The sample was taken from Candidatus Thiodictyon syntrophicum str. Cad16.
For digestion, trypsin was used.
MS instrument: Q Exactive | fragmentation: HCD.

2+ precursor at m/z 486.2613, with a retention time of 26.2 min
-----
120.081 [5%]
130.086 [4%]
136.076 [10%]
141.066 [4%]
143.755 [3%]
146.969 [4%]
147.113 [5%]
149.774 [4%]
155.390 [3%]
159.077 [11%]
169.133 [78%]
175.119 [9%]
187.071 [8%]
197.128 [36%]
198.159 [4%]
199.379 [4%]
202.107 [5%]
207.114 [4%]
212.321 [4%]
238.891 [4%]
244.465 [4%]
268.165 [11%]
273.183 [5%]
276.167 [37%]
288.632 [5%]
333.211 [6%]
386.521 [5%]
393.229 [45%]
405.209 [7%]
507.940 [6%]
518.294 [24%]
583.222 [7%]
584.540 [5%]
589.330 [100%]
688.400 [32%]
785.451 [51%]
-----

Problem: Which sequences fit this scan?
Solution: GEPVAIETR
Conf.: 0.99

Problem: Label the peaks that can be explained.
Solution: [(159.077, "a2"), (169.133, "internal PV-28"), (175.119, "y1"), (187.071, "b2"), (197.128, "internal PV"), (268.165, "internal PVA"), (276.167, "y2"), (393.229, "y7^2"), (405.209, "y3"), (518.294, "y4"), (589.330, "y5"), (688.400, "y6"), (785.451, "y7")]

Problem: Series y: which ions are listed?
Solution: y1, y2, y3, y4, y5, y6 and y7.

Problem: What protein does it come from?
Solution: Glutamate synthase [NADPH] large chain (THSYN_03205, A0A2K8U3T4), residues 1258 to 1266; it is shared, with other genes numbering 1.